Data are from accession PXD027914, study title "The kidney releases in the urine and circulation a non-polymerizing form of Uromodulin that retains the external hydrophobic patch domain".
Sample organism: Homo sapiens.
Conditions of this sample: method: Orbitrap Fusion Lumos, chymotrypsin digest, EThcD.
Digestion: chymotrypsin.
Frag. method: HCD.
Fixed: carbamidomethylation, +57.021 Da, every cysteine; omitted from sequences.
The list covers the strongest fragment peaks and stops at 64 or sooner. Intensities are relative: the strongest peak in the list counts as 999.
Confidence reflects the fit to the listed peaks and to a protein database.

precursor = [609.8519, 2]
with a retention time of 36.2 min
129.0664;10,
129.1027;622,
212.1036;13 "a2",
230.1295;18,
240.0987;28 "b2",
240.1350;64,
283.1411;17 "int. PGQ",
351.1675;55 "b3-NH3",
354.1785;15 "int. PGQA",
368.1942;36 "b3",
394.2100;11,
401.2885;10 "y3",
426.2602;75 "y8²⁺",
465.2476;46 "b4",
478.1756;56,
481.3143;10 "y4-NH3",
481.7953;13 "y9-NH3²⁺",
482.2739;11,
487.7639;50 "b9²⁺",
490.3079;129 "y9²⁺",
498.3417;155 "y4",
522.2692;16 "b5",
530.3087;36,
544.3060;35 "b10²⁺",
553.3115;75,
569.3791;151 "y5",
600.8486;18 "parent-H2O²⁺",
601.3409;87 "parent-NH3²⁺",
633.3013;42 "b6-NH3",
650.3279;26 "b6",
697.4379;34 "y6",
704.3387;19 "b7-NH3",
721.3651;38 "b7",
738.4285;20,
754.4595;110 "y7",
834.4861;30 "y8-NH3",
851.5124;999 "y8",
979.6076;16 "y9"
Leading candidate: (pyro)-QQKPGQAPRLL
Match confidence: 99%
Elemental formula: C54H91N17O15; Calculated monoisotopic mass: 1217.6881 Da; Measured neutral mass: 1217.689 Da; Residues the ladder does not order: Q1-Q2